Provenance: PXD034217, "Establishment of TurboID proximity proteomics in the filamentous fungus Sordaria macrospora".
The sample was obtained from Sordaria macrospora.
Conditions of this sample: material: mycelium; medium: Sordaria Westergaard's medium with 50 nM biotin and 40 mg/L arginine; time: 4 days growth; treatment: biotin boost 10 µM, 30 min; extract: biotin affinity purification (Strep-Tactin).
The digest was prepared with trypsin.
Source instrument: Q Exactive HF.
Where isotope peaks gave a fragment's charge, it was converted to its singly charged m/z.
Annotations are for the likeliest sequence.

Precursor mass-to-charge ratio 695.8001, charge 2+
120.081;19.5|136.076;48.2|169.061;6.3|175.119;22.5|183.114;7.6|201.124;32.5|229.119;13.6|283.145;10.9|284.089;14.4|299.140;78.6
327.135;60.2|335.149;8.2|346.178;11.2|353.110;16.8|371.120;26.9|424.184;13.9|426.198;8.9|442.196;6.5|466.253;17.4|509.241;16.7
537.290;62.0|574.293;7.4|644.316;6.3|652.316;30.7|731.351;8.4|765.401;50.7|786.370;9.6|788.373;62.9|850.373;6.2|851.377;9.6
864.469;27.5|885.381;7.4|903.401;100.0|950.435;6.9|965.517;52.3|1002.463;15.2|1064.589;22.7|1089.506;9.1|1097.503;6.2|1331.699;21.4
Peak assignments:
ion	m/z
y1 +R	175.119
y2 +C(+57.02)	335.149
y5 +D(-18.01)LV	644.316
y6 +S	731.351
y7 +G	788.373
y8 +D	903.401
y9 +V	1002.463
y10 +S	1089.506
y8-H2O	885.381
b2-H2O	169.061
b3-H2O	284.089
b4-H2O	371.120
Top hit: EGDSVDGSD(-18.01)LVC(+57.02)R, 85%; else something else, 15%
Modified residues: dehydration on D9 and carbamidomethylation on C12; Calculated monoisotopic mass: 1389.5831 Da; Mass error: +1.9 ppm